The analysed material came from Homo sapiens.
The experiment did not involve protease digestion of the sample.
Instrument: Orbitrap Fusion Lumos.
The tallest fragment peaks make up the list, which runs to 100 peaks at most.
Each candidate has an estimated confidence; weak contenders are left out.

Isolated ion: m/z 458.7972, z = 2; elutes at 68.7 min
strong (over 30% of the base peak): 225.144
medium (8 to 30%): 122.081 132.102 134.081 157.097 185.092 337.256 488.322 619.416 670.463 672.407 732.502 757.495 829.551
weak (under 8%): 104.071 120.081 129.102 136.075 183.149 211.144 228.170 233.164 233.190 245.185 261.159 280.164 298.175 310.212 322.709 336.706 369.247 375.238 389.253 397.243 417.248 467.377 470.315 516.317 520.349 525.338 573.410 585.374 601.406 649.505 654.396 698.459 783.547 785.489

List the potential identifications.
#1 SPLVKFIL | 99%

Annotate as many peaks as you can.
y1+ 132.10, y2+ 245.19, y4+ 520.35, y5+ 619.42, y5++ 310.21, y6+ 732.50, y7+ 829.55, b2+ 185.09, b3+ 298.18, b4+ 397.24, b5+ 525.34, b6+ 672.41, b6++ 336.71, b7+ 785.49, b3-H2O+ 280.16, b6-H2O+ 654.40, a2+ 157.10, a4+ 369.25, a7+ 757.50, VKF internal 375.24, KFI internal 389.25, LVKF internal 488.32, PLVKF internal 585.37, PLVKFI internal 698.46, imm(F) 120.08